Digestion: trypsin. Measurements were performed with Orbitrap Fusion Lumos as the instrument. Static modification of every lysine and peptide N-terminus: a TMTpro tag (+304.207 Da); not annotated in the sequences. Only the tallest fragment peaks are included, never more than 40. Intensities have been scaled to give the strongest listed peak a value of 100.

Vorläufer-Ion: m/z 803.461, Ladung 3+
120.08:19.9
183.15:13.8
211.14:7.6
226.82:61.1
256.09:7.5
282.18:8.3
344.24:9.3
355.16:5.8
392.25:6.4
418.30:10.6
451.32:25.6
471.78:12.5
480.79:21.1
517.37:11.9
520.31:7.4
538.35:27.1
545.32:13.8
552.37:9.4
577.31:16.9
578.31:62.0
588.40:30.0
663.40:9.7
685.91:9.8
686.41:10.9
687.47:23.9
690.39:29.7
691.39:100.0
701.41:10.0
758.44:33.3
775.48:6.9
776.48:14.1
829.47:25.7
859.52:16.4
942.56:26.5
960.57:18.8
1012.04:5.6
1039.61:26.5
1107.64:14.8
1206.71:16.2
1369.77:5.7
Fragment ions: {"y1 +K": 451.32, "y2 +S": 538.35, "y3 +Y": 701.41, "y4 +G": 758.44, "y5 +A": 829.47, "y6 +I": 942.56, "y6^2+": 471.78, "y7 +P": 1039.61, "y7^2+": 520.31, "b1 +L": 418.30, "b2 +V": 517.37, "b3 +A": 588.40, "b4 +V": 687.47, "b6 +GN(deam)": 859.52, "b7 +T": 960.57, "b8 +F": 1107.64, "b9 +V": 1206.71, "b10 +Y": 1369.77, "int(PI-CO)": 183.15, "int(PI)": 211.14, "int(PIA)": 282.18, "Imm-F": 120.08}
Top candidate: LVAVGN(deam)TFVYPIAGYSK, 0.98
Theoretical neutral mass: 2407.3648 Da; Cleavages seen: 15 of 16; Precursor neutral mass: 2407.361 Da